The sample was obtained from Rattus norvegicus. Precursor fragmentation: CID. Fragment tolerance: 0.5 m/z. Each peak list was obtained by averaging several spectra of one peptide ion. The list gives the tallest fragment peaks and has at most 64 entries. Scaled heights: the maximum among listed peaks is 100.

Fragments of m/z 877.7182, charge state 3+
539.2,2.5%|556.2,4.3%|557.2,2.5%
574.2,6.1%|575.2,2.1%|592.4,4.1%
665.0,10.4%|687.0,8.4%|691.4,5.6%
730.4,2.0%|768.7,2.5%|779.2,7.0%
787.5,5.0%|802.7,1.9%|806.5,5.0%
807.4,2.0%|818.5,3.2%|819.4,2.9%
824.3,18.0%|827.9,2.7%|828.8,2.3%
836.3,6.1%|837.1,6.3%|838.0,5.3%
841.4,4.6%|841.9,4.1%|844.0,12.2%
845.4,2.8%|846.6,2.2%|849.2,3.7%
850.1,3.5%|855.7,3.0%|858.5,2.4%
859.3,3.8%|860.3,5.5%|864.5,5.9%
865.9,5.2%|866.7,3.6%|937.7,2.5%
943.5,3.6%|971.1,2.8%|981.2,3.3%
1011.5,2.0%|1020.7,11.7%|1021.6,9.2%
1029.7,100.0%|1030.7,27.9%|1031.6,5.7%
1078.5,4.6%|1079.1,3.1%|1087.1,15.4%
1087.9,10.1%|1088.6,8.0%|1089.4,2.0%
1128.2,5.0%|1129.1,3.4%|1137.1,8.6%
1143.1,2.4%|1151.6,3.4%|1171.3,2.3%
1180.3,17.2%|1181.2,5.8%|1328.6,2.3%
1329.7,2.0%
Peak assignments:
  556.2 b6-H2O+
  592.4 y5+
  665.0 y11++
  687.0 y18+++
  691.4 y6+
  806.5 y7+
  807.4 y7+ iso1
  845.4 b9+
  943.5 y8+
  1020.7 b19++ or y18-H2O++
  1029.7 y18++
  1087.1 y19++
  1151.6 y20++
  1180.3 y21++
  1328.6 y11+
  1329.7 y11+ iso1
Best match: SGQGEDPSSDDLDKEQHDVTNTTR (confidence 0.99)
Modifications: none
Monoisotopic mass: 2630.1328 Da
Intensity explained: 45%
Bond coverage: 10 of 23
From protein: E3 UFM1-protein ligase 1 (Ufl1, B2GV24)
Position in protein: 745-768
Protein's organism: Rattus norvegicus